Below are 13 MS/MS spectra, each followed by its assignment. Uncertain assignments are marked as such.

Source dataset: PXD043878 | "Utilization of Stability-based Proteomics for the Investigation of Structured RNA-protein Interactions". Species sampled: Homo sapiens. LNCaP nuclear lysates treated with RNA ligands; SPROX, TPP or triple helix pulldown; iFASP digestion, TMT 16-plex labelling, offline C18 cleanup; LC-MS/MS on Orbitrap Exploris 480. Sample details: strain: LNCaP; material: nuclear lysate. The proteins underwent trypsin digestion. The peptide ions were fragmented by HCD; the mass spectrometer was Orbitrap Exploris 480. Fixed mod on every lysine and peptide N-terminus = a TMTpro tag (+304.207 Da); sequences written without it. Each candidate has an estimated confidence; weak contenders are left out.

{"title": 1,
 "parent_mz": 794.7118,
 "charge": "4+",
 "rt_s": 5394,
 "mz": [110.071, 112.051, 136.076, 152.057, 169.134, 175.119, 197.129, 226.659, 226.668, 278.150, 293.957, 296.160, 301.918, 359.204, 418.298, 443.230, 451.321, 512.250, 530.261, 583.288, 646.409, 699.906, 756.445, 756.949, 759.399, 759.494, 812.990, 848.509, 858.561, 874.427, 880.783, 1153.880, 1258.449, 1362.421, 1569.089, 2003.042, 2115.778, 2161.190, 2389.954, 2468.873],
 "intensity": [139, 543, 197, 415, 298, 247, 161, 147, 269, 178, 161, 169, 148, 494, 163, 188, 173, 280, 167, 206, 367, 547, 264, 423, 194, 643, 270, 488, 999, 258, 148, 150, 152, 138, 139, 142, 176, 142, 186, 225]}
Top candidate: QIGSVIRNPEILAIAPVLLDALTDPSR
Probability correct: 90%
Elemental formula: C136[13C]7H244N36[15N]2O42
Matched peaks: y_1 = 175.119, y_3 = 359.204, y_7 = 759.399, y_8 = 874.427, b_10++ = 699.906, b_11++ = 756.445, b_12++ = 812.990, b_13++ = 848.509, b_11++ 13C = 756.949

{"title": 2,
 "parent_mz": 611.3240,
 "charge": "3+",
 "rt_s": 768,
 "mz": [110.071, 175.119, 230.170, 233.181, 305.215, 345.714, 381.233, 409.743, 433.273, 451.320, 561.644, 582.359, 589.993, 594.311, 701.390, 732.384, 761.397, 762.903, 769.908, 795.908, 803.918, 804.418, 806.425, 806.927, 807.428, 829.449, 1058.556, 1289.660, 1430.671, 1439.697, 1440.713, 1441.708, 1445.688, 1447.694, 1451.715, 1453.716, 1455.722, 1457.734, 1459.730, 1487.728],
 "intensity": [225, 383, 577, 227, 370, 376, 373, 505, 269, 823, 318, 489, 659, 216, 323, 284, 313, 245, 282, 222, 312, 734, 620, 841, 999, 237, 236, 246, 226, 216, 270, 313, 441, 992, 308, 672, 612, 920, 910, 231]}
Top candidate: QREQM[+15.9949]EQMK
Probability correct: 90%
Elemental formula: C63[13C]14H132N18[15N]4O24S2
Matched peaks: y_1 = 451.320, y_2 = 582.359, b_1 = 433.273, b_3-NH3 = 701.390, b_4-NH3 = 829.449, b_6-CH4SO = 1058.556, p-CH4SO+++ = 589.993, cleaved tag = 305.215

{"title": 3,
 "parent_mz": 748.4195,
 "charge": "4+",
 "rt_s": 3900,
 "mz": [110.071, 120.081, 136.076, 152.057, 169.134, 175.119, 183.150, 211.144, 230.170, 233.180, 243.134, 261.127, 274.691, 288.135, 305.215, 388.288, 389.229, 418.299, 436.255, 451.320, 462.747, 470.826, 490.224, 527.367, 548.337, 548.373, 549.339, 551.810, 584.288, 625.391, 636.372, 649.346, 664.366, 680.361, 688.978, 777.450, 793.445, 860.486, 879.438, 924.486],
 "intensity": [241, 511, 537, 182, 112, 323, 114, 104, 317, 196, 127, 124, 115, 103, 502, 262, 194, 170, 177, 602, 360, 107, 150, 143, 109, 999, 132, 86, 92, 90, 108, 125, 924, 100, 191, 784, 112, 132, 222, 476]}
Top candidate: MLDLM[+15.9949]LEAVNNIKDAM[+15.9949]PK
Probability correct: 90%
Elemental formula: C112[13C]21H227N25[15N]6O38S3
Matched peaks: y_1 = 451.320, y_2 = 548.373, y_2++ = 274.691, b_1 = 436.255, b_2 = 549.339, b_3 = 664.366, b_4 = 777.450, b_5 = 924.486, b_5-CH4SO = 860.486, a_3 = 636.372, int. LE = 243.134, int. LM[+15.9949] = 261.127, int. KD = 548.337, cleaved tag = 305.215

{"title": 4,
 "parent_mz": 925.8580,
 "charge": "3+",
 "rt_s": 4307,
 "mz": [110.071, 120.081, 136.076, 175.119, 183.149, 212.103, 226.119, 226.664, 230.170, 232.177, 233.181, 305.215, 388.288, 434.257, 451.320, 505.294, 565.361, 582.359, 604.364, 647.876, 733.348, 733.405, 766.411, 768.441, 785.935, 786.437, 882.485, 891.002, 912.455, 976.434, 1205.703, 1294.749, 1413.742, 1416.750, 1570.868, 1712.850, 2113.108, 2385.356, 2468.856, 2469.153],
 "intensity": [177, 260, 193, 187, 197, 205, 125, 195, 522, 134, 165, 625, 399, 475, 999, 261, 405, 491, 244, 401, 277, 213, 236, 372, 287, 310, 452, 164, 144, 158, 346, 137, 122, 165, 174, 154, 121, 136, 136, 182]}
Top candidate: EAVEKEFEPLLNWMK
Probability correct: 99%
Elemental formula: C110[13C]21H206N22[15N]6O34S
Matched peaks: y_1 = 451.320, y_2 = 582.359, y_3 = 768.441, y_4 = 882.485, y_7 = 1205.703, b_1 = 434.257, b_2 = 505.294, b_3 = 604.364, b_4 = 733.405, b_6 = 1294.749, b_6++ = 647.876, b_8 = 1570.868, b_8++ = 785.935, b_10++ = 891.002, Imm-F = 120.081, cleaved tag = 305.215, b_8++ 13C = 786.437

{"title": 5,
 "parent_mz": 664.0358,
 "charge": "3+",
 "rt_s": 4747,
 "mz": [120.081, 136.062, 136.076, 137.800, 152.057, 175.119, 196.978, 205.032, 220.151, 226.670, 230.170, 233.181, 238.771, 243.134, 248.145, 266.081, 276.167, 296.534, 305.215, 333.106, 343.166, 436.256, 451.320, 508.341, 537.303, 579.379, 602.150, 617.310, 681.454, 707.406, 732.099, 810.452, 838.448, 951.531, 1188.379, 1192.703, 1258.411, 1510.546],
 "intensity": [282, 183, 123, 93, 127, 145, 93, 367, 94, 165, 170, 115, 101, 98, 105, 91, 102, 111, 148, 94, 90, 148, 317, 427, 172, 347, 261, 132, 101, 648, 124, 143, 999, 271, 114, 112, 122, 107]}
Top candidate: MTIGMLIESMAGK
Probability correct: 99%
Elemental formula: C74[13C]14H154N16[15N]4O24S3
Matched peaks: y_1 = 451.320, y_2 = 508.341, y_3 = 579.379, b_1 = 436.256, b_2 = 537.303, b_4 = 707.406, b_5 = 838.448, b_6 = 951.531, a_5 = 810.452, int. IE = 243.134, cleaved tag = 305.215

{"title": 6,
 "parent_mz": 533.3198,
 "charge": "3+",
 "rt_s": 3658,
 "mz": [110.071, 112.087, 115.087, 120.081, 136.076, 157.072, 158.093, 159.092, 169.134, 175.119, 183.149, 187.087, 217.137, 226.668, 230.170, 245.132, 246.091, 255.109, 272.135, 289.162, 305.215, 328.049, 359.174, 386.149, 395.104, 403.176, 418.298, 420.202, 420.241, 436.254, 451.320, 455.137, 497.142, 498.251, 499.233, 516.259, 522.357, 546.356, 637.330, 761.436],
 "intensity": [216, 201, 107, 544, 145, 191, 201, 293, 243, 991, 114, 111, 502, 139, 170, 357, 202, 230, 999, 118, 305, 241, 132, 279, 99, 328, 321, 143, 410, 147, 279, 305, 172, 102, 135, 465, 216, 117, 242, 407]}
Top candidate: ILDDICVAK
Probability correct: 90%
Elemental formula: C59[13C]14H126N12[15N]4O20S
Matched peaks: y_1 = 451.320, y_2 = 522.357, b_1 = 418.298, b_4 = 761.436, cleaved tag = 305.215

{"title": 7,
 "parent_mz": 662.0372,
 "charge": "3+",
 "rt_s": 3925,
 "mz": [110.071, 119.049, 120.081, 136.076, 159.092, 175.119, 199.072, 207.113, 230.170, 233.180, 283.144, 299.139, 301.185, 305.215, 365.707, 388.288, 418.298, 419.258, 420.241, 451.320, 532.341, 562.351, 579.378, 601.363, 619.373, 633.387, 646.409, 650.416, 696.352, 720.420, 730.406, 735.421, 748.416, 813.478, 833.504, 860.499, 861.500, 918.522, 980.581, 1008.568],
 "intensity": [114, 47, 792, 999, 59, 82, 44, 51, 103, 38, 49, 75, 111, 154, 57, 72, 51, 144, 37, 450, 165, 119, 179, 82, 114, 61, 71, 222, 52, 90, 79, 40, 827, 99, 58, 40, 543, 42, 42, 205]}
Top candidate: NISELFYYAQK
Probability correct: 99%
Elemental formula: C81[13C]14H144N16[15N]4O25
Matched peaks: y_1 = 451.320, y_2 = 579.378, y_3 = 650.416, y_4 = 813.478, b_1 = 419.258, b_2 = 532.341, b_3 = 619.373, b_4 = 748.416, b_5 = 861.500, b_6 = 1008.568, y_2-NH3 = 562.351, y_3-NH3 = 633.387, b_3-H2O = 601.363, b_4-H2O = 730.406, a_4 = 720.420, a_5 = 833.504, Imm-F = 120.081, Imm-Y = 136.076, cleaved tag = 305.215

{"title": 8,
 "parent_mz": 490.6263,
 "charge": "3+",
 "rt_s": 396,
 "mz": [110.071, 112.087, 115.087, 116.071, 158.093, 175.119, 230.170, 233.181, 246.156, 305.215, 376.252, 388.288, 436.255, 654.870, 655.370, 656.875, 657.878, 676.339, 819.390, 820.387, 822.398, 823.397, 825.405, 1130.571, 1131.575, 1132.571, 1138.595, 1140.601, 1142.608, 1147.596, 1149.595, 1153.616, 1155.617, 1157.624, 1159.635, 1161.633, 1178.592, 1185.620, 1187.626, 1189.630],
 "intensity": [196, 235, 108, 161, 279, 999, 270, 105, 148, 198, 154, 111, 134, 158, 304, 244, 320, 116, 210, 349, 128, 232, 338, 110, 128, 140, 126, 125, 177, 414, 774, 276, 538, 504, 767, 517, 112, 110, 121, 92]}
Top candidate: GKGQSQTR
Probability correct: 90%
Elemental formula: C49[13C]14H110N16[15N]4O19
Matched peaks: y_1 = 175.119, y_6 = 676.339, y_1-NH3 = 158.093, Imm-R-NH3 = 112.087, cleaved tag = 305.215

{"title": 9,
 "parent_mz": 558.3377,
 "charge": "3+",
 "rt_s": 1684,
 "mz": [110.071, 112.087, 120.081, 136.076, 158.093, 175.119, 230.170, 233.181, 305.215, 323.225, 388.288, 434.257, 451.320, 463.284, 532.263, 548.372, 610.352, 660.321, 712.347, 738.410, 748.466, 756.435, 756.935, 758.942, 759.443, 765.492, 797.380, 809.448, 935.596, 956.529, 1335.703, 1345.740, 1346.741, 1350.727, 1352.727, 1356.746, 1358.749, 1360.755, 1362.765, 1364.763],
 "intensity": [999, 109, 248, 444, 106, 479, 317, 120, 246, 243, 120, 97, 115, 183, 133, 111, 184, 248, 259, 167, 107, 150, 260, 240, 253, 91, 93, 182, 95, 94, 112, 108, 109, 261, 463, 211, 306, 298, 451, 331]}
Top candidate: TGFQAVTGKR
Probability correct: 99%
Elemental formula: C62[13C]14H127N17[15N]4O20
Matched peaks: y_1 = 175.119, y_4 = 765.492, y_6 = 935.596, b_2 = 463.284, b_3 = 610.352, b_4 = 738.410, b_5 = 809.448, y_1-NH3 = 158.093, y_4-NH3 = 748.466, Imm-R-NH3 = 112.087, Imm-F = 120.081, cleaved tag = 305.215

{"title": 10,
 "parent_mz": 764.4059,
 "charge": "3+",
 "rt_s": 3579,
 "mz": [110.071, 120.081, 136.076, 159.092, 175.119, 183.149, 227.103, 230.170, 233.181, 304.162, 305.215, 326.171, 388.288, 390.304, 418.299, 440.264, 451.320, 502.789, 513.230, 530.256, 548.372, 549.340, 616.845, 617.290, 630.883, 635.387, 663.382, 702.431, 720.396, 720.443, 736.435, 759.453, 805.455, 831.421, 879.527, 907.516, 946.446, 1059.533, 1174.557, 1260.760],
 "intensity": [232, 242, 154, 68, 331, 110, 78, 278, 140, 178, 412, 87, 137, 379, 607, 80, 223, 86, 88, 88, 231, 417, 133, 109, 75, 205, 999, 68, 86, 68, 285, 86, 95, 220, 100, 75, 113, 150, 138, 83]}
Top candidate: RMLAMPIDLDTLSPEER
Probability correct: 99%
Elemental formula: C92[13C]7H168N24[15N]2O31S2
Matched peaks: y_1 = 175.119, y_2 = 304.162, y_4 = 530.256, y_5 = 617.290, y_7 = 831.421, y_8 = 946.446, y_9 = 1059.533, y_10 = 1174.557, b_5 = 907.516, b_6++ = 502.789, b_8++ = 616.845, y_4-NH3 = 513.230, b_4-NH3 = 759.453, a_5 = 879.527, int. PID = 326.171, cleaved tag = 305.215

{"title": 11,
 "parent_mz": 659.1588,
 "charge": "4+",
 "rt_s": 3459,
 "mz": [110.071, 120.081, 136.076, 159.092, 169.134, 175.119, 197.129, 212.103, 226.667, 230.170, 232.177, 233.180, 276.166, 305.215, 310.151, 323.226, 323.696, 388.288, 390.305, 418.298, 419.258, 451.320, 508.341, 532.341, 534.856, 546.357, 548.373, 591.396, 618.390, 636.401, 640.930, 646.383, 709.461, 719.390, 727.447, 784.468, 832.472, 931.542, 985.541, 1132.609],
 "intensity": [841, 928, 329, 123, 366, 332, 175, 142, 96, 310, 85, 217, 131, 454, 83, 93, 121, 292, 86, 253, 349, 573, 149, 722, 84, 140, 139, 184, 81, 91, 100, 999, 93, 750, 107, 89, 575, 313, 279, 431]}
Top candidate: LGEDIVITAHVLKQGK
Probability correct: 99%
Elemental formula: C101[13C]21H208N24[15N]6O32
Matched peaks: y_1 = 451.320, y_2 = 508.341, y_3 = 636.401, y_4++ = 534.856, y_5++ = 591.396, y_6++ = 640.930, y_7++ = 709.461, b_1 = 418.298, b_4 = 719.390, b_5 = 832.472, b_6 = 931.542, y_3-H2O = 618.390, a_1 = 390.305, int. TAH = 310.151, Imm-H = 110.071, cleaved tag = 305.215

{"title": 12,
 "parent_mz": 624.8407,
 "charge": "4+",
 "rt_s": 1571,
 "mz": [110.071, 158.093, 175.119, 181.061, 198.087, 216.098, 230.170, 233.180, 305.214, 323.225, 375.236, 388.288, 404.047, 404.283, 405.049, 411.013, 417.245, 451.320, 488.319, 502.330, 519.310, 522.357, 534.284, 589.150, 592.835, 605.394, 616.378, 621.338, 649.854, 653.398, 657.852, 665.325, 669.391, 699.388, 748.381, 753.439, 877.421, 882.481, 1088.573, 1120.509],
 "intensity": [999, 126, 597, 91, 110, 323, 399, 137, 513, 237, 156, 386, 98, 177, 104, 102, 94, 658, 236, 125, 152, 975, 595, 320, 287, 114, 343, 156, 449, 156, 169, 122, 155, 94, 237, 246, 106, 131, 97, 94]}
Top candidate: GGDMSKNVSQSQM[+15.9949]AK
Probability correct: 99%
Elemental formula: C85[13C]21H181N23[15N]6O34S2
Matched peaks: y_1 = 451.320, y_2 = 522.357, y_3 = 669.391, b_3 = 534.284, b_4 = 665.325, b_6++ = 592.835, b_7++ = 649.854, b_8++ = 699.388, y_3-CH4SO = 605.394, cleaved tag = 305.214

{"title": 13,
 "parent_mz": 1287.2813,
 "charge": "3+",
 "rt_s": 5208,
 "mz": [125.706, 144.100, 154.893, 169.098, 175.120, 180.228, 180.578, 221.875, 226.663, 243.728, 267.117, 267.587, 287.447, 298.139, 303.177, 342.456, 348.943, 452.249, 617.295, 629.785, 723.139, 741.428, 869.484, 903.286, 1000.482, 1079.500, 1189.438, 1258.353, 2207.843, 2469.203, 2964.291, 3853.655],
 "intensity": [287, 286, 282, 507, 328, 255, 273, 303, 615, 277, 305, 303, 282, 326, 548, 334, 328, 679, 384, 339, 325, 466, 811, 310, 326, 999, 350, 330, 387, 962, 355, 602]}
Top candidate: M[+15.9949]PGQTEDPAELMLENYDTMYLLDQPVLEQR
Probability correct: 60%
Matched peaks: y_1 = 175.120, y_2 = 303.177, y_6 = 741.428, y_7 = 869.484, b_1 = 452.249, b_7 = 1079.500, int. PAE = 298.139